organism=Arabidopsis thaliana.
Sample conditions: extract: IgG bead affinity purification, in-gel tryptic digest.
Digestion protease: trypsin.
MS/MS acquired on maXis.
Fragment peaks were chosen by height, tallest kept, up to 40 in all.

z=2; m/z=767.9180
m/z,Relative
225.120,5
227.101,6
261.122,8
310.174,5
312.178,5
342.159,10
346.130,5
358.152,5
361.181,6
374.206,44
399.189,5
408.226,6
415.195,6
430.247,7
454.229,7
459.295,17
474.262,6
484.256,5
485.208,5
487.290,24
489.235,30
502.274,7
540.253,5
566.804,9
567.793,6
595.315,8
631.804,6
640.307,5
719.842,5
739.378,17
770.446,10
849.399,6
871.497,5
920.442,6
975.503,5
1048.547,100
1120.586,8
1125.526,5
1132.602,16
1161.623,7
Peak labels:
310.174	y2+
595.315	y4+
1048.547	y9+
1161.623	y10+
374.206	b3+
487.290	b4+
459.295	a4+
261.122	internal-PY
415.195	internal-VEW
454.229	internal-PGAVE
640.307	internal-PGAVEW
Rank 1: LPYIPGAVEWVYK (prob. 90%)
PTMs: none
Calculated mass: 1533.8232 Da
Precursor mass error: -1.1 ppm
Backbone bonds with an ion: 4 of 12
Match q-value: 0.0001